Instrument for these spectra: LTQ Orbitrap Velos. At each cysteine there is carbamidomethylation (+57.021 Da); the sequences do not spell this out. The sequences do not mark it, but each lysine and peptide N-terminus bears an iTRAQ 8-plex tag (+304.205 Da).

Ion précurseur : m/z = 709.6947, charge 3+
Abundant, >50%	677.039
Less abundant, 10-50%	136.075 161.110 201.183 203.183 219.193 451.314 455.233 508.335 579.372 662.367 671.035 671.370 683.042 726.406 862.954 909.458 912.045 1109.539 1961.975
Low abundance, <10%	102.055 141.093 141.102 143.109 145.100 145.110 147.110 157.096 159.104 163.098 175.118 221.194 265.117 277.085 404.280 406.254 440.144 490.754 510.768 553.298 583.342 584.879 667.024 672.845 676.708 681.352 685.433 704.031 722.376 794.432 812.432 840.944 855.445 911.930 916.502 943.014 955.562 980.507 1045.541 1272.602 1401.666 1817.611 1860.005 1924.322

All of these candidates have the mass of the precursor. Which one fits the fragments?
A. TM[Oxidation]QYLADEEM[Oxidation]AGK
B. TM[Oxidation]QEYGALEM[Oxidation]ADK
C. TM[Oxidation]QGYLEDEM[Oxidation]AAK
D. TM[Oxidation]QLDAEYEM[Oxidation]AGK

D
Count of matched b and y ions: 10 for A, 4 for B, 4 for C and 13 for D.

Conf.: 0.99
Interpreted peaks: [(451.314, "y1"), (508.335, "y2"), (579.372, "y3"), (726.406, "y4"), (855.445, "y5"), (406.254, "b1"), (553.298, "b2"), (681.352, "b3"), (794.432, "b4"), (909.458, "b5"), (980.507, "b6"), (1109.539, "b7"), (1272.602, "b8"), (916.502, "b6-CH4SO"), (1045.541, "b7-CH4SO"), (440.144, "YEM[Oxidation] internal"), (102.055, "immonium E"), (136.075, "immonium Y")]